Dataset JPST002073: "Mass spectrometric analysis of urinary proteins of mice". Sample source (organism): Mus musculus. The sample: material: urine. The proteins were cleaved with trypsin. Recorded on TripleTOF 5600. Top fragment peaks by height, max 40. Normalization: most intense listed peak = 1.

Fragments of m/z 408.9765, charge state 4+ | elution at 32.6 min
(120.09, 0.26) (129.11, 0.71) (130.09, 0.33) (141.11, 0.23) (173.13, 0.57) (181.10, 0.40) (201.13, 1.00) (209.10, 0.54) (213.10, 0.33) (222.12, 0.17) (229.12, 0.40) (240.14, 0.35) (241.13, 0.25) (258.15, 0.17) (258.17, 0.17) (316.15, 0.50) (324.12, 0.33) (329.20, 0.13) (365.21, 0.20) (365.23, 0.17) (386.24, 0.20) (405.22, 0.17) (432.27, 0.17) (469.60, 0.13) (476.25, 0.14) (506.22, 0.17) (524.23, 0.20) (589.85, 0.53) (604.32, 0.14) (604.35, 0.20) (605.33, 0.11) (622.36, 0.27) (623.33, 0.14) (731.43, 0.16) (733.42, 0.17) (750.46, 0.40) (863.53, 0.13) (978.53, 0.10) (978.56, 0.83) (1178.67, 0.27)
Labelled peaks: y3 365.21, y5 622.36, y6 750.46, y7 863.53, y7^2 432.27, y8 978.56, y10 1178.67, y10^2 589.85, y12^3 469.60, y5-H2O 604.35, y5-NH3 605.33, y6-NH3 733.42, b3-H2O 324.12, b5-H2O 524.23, KEK internal 386.24
Best match: EPDLSLDIKEKFAK
Match confidence: 0.99
Theoretical neutral mass: 1631.8770 Da | Precursor mass error: -0.1 ppm | Share of listed intensity explained: 35% | Bond coverage: 7 of 13 | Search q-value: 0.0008 | Source protein: Major urinary protein 3 (Mup3, P04939) | Precursor neutral mass: 1631.877 Da | Stretches of unproven order: E1-P2, D3-L4, S5-L6, E10-K11, F12-K14